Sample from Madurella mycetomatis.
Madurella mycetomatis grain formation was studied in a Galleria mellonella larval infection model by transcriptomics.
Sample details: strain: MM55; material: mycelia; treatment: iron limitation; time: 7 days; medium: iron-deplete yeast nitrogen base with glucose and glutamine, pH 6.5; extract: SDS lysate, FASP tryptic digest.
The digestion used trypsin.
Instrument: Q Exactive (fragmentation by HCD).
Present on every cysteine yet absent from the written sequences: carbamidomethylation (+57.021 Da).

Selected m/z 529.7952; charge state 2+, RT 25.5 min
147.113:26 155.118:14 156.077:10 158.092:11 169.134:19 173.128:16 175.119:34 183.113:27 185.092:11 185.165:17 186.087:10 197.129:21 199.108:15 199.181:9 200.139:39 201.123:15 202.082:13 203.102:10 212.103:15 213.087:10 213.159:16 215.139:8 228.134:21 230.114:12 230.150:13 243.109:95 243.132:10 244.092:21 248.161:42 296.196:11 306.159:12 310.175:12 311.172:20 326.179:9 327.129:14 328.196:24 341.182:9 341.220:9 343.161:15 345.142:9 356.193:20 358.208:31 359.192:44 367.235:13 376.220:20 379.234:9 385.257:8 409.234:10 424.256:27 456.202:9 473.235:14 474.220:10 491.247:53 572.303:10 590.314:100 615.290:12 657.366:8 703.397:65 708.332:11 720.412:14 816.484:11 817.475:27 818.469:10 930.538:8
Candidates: {"GANLIVDQTK": 0.99}
Modified residues: none
Precursor error: -0.9 ppm
Explained intensity: 62%
Taxon: Madurella mycetomatis
Cleavage: one end was not made by the enzyme
Residues the ladder does not order: G1-N3
Peak assignments: y1 = 147.113, internal AN-CO = 158.092, internal IV-CO = 185.165, internal AN = 186.087, internal NL-CO = 200.139, internal QT-H2O = 212.103, internal IV = 213.159, internal NL = 228.134, internal QT = 230.114, y2-H2O = 230.150, b3 = 243.109, internal DQ = 244.092, y2 = 248.161, internal DQT-H2O = 327.129, a4 = 328.196, internal NLI = 341.220, internal VDQ = 343.161, internal DQT = 345.142, b4 = 356.193, y3-H2O = 358.208, y3-NH3 = 359.192, y3 = 376.220, y4-H2O = 473.235, y4-NH3 = 474.220, y4 = 491.247, y5-H2O = 572.303, y5 = 590.314, y6 = 703.397, y7 = 816.484